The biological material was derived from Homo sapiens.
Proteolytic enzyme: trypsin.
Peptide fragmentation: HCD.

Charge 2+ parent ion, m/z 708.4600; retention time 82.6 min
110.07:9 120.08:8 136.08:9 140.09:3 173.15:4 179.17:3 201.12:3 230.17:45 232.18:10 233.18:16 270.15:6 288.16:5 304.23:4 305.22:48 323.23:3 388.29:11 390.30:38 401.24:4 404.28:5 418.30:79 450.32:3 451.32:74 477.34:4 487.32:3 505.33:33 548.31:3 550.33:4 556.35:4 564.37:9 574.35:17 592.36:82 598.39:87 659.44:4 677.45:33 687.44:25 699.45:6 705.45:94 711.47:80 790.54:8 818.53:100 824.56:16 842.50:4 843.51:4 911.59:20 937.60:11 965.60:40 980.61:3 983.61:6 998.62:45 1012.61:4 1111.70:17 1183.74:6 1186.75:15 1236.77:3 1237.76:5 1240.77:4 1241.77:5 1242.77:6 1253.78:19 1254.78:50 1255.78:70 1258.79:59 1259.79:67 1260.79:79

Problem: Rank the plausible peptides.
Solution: (+304.21)-LSSILFK(+304.21)
Match confidence: near certain, 99%
Alternatives: -

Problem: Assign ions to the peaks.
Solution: b5 at 818.53 | b4 at 705.45 | y2 at 598.39 | b3 at 592.36 | y3 at 711.47 | b1 at 418.30 | y1 at 451.32 | whole tag at 305.22 | y6 at 998.62 | b6 at 965.60 | a1 at 390.30 | b2 at 505.33 | a4 at 677.45 | b4-18 at 687.44 | y5 at 911.59 | b3-18 at 574.35 | y4 at 824.56 | a6 at 937.60 | a3 at 564.37 | a5 at 790.54 | Imm-F at 120.08 | precursor-18^2 at 699.45 | int(SSI-18) at 270.15 | int(SSI) at 288.16 | int(SSIL) at 401.24 | a2 at 477.34 | b2-18 at 487.32 | y6-18 at 980.61 | int(SI) at 201.12

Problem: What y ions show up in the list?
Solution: y1, y2, y3, y4, y5 and y6.

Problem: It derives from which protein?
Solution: Protein diaphanous homolog 2 (DIAPH2, O60879), residues 794 to 800.

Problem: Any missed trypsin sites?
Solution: None were missed.